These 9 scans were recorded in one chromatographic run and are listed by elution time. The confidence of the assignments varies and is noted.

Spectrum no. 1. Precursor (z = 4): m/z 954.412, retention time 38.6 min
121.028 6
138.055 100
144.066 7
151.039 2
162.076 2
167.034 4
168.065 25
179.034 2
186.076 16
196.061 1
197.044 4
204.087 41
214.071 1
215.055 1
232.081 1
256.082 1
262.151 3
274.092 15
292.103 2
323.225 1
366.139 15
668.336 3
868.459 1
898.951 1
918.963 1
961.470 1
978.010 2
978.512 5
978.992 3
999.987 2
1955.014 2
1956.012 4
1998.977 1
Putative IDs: unknown

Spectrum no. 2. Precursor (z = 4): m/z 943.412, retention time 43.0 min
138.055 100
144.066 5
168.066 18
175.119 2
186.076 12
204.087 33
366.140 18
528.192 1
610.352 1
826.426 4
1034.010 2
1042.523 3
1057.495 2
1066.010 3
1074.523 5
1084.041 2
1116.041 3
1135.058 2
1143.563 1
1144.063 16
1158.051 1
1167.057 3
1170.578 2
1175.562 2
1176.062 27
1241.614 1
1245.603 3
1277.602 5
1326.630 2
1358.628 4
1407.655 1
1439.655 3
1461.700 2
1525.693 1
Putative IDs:
1. (+304.21)-GTFTDC(+57.02)ALAN(+1622.58)M(+15.99)TEQIR | high, 90%
Elemental formula: C145[13C]7H249N27[15N]2O76S2; Protein match: Collagen alpha-2(VI) chain (COL6A2, P12110); Location: 131-146; Order not shown by the fragments: G1-F3, T4-D5, C6-A7, N10-I15
Labelled peaks:
138.055  HexNAc fragment oxonium
144.066  HexNAc fragment oxonium
168.066  HexNAc-2H2O oxonium
175.119  y1
186.076  HexNAc-H2O oxonium
204.087  HexNAc oxonium
366.140  HexHexNAc oxonium
528.192  Hex2HexNAc oxonium
610.352  b3
826.426  b5
1057.495  b7
1074.523  y9-NH3
1170.578  b8
1176.062  Y1 2+
1241.614  b9
1277.602  Y2 2+
1358.628  Y3 2+
1439.655  Y4 2+

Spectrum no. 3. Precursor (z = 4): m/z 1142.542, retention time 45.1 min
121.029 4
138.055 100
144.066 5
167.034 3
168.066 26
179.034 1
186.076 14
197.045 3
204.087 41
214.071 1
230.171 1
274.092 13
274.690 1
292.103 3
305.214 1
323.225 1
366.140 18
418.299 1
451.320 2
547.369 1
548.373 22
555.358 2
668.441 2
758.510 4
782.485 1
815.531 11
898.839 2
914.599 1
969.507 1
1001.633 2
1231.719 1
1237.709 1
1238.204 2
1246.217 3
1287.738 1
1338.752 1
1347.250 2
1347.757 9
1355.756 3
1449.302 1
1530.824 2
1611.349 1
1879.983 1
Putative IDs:
1. (+304.21)-LHINHNN(+2075.73)LTESVGPLPK(+304.21) | high, 90%
Elemental formula: C178[13C]14H314N32[15N]4O89; Protein match: Lumican (LUM, P51884); Location: 121-137; Order not shown by the fragments: H5-L8, T9-E10, P14-L15
Labelled peaks:
138.055  HexNAc fragment oxonium
144.066  HexNAc fragment oxonium
168.066  HexNAc-2H2O oxonium
186.076  HexNAc-H2O oxonium
204.087  HexNAc oxonium
274.092  NeuAc-H2O oxonium
274.690  y2 2+
292.103  NeuAc oxonium
305.214  tag ion
366.140  HexHexNAc oxonium
418.299  b1
451.320  y1
548.373  y2
555.358  b2
668.441  b3
758.510  y4
782.485  b4
815.531  y5
898.839  Y1 3+
914.599  y6
1001.633  y7
1231.719  y9
1246.217  Y0 2+
1347.757  Y1 2+
1449.302  Y2 2+
1611.349  Y4 2+

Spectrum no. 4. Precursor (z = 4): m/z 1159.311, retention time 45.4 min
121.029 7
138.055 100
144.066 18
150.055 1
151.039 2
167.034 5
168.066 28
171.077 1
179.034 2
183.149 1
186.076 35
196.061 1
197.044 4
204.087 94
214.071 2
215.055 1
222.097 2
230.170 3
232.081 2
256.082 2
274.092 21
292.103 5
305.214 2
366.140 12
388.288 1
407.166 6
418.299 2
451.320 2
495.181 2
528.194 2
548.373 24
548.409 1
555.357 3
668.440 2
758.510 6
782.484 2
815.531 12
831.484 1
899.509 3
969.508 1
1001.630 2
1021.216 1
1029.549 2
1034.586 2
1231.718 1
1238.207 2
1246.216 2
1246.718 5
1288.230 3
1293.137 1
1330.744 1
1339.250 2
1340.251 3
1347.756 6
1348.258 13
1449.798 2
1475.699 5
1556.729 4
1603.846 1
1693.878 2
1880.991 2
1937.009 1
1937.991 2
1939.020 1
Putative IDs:
1. (+304.21)-LHINHNNLTESVGPLPK(+304.21), glycosylated (about 2143 Da of glycan, composition uncertain) | high, 90%
Labelled peaks:
138.055  HexNAc fragment oxonium
144.066  HexNAc fragment oxonium
168.066  HexNAc-2H2O oxonium
186.076  HexNAc-H2O oxonium
204.087  HexNAc oxonium
305.214  tag ion
366.140  HexHexNAc oxonium
418.299  b1
451.320  y1
528.194  Hex2HexNAc oxonium
548.373  y2
555.357  b2
668.440  b3
758.510  y4
782.484  b4
815.531  y5
1001.630  y7
1231.718  y9
1246.216  Y0 2+
1246.718  Y0 2+ iso1
1347.756  Y1 2+
1348.258  Y1 2+ iso1

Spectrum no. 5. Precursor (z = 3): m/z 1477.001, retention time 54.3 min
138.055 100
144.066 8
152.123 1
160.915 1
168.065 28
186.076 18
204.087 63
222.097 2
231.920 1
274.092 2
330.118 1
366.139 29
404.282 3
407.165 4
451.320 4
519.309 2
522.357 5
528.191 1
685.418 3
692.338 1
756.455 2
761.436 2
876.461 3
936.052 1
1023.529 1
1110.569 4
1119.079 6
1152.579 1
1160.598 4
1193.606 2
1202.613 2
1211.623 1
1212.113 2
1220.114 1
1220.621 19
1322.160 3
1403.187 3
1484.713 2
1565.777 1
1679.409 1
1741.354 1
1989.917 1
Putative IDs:
1. (+304.21)-VDLEDFENNTAYAK(+304.21) carrying about 2191 Da of N-glycan of unsettled composition, taking the precursor as the M+1 isotope peak | high, 90%
Labelled peaks:
138.055  HexNAc fragment oxonium
144.066  HexNAc fragment oxonium
168.065  HexNAc-2H2O oxonium
186.076  HexNAc-H2O oxonium
204.087  HexNAc oxonium
366.139  HexHexNAc oxonium
404.282  b1
451.320  y1
519.309  b2
522.357  y2
528.191  Hex2HexNAc oxonium
685.418  y3
756.455  y4
761.436  b4
876.461  b5
1023.529  b6
1119.079  Y0 2+
1152.579  b7
1220.621  Y1 2+
1322.160  Y2 2+
1403.187  Y3 2+

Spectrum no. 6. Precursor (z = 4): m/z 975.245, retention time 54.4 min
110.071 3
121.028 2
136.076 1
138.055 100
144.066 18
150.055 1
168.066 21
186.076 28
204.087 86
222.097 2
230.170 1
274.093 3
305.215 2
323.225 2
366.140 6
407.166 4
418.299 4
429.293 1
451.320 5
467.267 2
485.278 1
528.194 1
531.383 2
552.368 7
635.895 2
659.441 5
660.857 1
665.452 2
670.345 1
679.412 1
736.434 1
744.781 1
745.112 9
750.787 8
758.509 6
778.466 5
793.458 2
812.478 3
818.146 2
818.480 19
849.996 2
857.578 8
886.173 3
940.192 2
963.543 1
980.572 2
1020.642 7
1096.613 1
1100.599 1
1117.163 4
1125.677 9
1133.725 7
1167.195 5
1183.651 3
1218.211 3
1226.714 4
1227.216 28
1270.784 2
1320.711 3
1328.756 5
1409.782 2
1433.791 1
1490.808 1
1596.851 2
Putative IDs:
1. (+304.21)-LLQVVYLHSNNITK(+304.21) carrying about 1648 Da of N-glycan of unsettled composition | high, 90%
Labelled peaks:
110.071  immonium H
136.076  immonium Y
138.055  HexNAc fragment oxonium
144.066  HexNAc fragment oxonium
168.066  HexNAc-2H2O oxonium
186.076  HexNAc-H2O oxonium
204.087  HexNAc oxonium
305.215  tag ion
366.140  HexHexNAc oxonium
418.299  b1
451.320  y1
528.194  Hex2HexNAc oxonium
531.383  b2
552.368  y2
635.895  b8 2+
659.441  b3
665.452  y3
679.412  b9 2+
736.434  b10 2+
750.787  Y0 3+
758.509  b4
793.458  b11 2+
818.480  Y1 3+
849.996  b12 2+
857.578  b5
886.173  Y2 3+
940.192  Y3 3+
963.543  y6-NH3
980.572  y6
1020.642  b6
1100.599  y7-NH3
1125.677  Y0 2+
1133.725  b7
1227.216  Y1 2+
1270.784  b8
1328.756  Y2 2+
1409.782  Y3 2+
1490.808  Y4 2+

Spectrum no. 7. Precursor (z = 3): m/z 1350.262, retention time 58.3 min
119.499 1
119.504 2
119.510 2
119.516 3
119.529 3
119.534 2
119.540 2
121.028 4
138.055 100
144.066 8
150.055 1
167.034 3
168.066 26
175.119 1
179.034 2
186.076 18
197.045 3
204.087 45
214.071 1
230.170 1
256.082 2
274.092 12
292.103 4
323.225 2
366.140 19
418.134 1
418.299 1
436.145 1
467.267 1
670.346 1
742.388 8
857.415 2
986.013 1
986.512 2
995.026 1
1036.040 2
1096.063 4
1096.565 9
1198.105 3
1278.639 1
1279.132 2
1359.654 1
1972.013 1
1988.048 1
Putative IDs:
1. (+304.21)-LANLTQGEDQYYLR, glycosylated (about 2061 Da of glycan, composition uncertain) | high, 90%
Labelled peaks:
138.055  HexNAc fragment oxonium
144.066  HexNAc fragment oxonium
168.066  HexNAc-2H2O oxonium
175.119  y1
186.076  HexNAc-H2O oxonium
204.087  HexNAc oxonium
366.140  HexHexNAc oxonium
418.299  b1
742.388  y5
857.415  y6
1096.063  Y1 2+
1096.565  Y1 2+ iso1
1278.639  Y3 2+
1279.132  Y3 2+ iso1
1359.654  Y4 2+
1988.048  Y0

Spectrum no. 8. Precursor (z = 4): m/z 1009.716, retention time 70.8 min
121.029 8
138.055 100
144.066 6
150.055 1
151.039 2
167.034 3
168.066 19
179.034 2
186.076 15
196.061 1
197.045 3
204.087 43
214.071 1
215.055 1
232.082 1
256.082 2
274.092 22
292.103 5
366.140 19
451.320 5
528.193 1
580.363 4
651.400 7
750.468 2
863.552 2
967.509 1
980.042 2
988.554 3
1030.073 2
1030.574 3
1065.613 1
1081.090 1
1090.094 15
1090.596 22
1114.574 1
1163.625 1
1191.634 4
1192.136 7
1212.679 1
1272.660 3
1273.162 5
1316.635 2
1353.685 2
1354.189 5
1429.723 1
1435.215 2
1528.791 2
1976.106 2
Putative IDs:
1. (+304.21)-NMTLFSDLVAEK(+304.21), glycosylated (about 2060 Da of glycan, composition uncertain) | high, 90%
Labelled peaks:
138.055  HexNAc fragment oxonium
144.066  HexNAc fragment oxonium
168.066  HexNAc-2H2O oxonium
186.076  HexNAc-H2O oxonium
204.087  HexNAc oxonium
274.092  NeuAc-H2O oxonium
292.103  NeuAc oxonium
366.140  HexHexNAc oxonium
451.320  y1
528.193  Hex2HexNAc oxonium
580.363  y2
651.400  y3
750.468  y4
863.552  y5
988.554  Y0 2+
1065.613  y7
1090.094  Y1 2+
1090.596  Y1 2+ iso1
1191.634  Y2 2+
1192.136  Y2 2+ iso1
1212.679  y8
1272.660  Y3 2+
1273.162  Y3 2+ iso1
1353.685  Y4 2+
1976.106  Y0

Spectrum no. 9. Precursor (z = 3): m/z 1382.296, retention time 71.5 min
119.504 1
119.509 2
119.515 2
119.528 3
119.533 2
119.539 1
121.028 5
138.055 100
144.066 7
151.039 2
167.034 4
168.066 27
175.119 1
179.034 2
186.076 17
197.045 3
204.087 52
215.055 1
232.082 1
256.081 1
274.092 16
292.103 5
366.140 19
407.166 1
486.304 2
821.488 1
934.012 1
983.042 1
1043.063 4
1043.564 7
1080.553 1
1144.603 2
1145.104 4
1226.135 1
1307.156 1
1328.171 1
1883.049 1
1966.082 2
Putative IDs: unassigned

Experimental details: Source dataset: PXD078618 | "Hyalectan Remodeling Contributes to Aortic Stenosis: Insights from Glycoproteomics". Sample source (organism): Homo sapiens. Guanidine HCl extracts of valve leaflets; reduction, alkylation, trypsin/LysC digestion, C18 cleanup, TMTpro 16plex labelling, HILIC-Z glycopeptide enrichment into 16 fractions; nanoLC C18 on Orbitrap Ascend with HCD-alt-EThcD. Recorded for this sample: material: aortic valve leaflet; extract: guanidine HCl extract, glycopeptide enriched (HILIC-Z); multiplexed groups: control valve, noncalcified and calcified regions of diseased valve, pooled reference. Proteolysis was carried out with trypsin. Data were collected with HCD fragmentation on Orbitrap Ascend.